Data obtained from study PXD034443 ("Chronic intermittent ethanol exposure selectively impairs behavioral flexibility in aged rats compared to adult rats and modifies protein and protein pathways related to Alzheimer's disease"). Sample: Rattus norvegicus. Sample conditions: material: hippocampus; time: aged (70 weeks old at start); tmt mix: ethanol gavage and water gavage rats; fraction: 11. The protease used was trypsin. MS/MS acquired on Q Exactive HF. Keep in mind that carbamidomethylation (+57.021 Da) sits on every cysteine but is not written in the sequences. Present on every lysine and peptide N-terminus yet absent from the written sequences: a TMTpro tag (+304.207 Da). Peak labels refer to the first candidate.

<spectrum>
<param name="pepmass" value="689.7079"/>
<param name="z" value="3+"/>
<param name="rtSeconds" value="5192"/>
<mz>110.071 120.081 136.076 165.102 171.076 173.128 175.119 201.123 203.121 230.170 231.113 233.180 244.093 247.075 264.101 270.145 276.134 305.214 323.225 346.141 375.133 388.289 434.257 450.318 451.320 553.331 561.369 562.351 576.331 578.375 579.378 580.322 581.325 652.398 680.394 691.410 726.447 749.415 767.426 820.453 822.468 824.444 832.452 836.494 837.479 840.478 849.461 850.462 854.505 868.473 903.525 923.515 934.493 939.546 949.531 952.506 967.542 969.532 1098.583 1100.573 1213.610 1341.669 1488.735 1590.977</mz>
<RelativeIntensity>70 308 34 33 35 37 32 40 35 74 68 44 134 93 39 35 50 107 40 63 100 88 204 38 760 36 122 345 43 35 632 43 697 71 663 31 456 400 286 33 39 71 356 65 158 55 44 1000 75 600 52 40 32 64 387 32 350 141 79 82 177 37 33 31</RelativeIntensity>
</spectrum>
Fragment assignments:
| m/z | ion |
|---|---|
| 451.320 | y1 +K |
| 579.378 | y2 +Q |
| 726.447 | y3 +F |
| 854.505 | y4 +Q |
| 969.532 | y5 +D |
| 1100.573 | y6 +M |
| 434.257 | b1 +E |
| 581.325 | b2 +F |
| 680.394 | b3 +V |
| 767.426 | b4 +S |
| 868.473 | b5 +T |
| 967.542 | b6 +V |
| 1098.583 | b7 +M |
| 1213.610 | b8 +D |
| 1341.669 | b9 +Q |
| 1488.735 | b10 +F |
| 561.369 | y2-H2O |
| 562.351 | y2-NH3 |
| 836.494 | y4-H2O |
| 837.479 | y4-NH3 |
| 952.506 | y5-NH3 |
| 749.415 | b4-H2O |
| 850.462 | b5-H2O |
| 949.531 | b6-H2O |
| 553.331 | a2 |
| 652.398 | a3 |
| 840.478 | a5 |
| 939.546 | a6 |
| 173.128 | internal TV-CO |
| 201.123 | internal TV |
| 244.093 | internal DQ |
| 247.075 | internal MD |
| 276.134 | internal QF |
| 346.141 | internal VMD |
| 375.133 | internal MDQ |
| 120.081 | imm(F) |
| 305.214 | cleaved tag |
Proposed sequence: EFVSTVMDQFQK (confident, 99%)
Elemental formula: C81[13C]14H149N17[15N]4O27S | Share of listed intensity explained: 86% | Precursor neutral mass: 2066.102 Da